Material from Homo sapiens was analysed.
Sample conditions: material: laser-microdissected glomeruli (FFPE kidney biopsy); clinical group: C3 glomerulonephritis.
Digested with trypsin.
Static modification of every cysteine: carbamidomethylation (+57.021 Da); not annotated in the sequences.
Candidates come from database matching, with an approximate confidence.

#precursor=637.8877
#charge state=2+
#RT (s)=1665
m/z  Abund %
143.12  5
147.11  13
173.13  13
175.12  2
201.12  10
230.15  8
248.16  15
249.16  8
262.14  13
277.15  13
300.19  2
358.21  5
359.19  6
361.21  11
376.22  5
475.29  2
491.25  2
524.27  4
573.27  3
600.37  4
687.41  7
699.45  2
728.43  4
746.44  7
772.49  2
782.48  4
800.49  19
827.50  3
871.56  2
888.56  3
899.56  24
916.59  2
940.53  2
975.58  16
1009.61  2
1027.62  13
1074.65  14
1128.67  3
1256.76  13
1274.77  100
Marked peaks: 147.11 (y1) | 230.15 (y2-H2O) | 248.16 (y2) | 358.21 (y3-H2O) | 359.19 (y3-NH3) | 376.22 (y3) | 871.56 (a9) | 888.56 (y8) | 899.56 (b9) | 1009.61 (b10-H2O) | 1027.62 (b10) | 1128.67 (b11) | 1274.77 (precursor)
Plausible peptides:
#1 LTATLKIASQTK | 0.90
Explained intensity: 51%
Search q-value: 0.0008
Species: Homo sapiens
Observed mass: 1273.761 Da